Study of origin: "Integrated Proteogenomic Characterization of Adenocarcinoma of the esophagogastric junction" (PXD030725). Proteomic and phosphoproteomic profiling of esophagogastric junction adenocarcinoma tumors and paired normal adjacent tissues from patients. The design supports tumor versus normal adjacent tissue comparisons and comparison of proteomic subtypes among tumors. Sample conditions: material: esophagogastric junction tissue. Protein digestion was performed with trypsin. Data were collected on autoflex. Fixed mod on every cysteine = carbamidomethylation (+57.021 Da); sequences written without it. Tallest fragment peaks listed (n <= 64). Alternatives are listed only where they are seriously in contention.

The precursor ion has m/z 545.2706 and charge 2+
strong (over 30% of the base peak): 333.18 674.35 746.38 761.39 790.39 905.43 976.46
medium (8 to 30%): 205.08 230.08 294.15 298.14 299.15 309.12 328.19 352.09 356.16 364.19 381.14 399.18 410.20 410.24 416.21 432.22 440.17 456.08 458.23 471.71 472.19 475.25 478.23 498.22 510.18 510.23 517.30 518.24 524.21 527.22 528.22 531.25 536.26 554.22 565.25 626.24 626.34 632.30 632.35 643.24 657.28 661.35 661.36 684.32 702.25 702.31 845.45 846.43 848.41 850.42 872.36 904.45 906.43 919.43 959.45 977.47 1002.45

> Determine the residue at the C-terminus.
K, lysine.

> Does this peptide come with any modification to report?
No, none.

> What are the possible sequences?
IGEESVAAGEK
Certainty: 99%

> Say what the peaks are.
333.18 = y3, 458.23 = y5-17, 475.25 = y5, 498.22 = b5-18, 536.26 = prec-18^2, 661.35 = y7, 790.39 = y8, 919.43 = y9, 976.46 = y10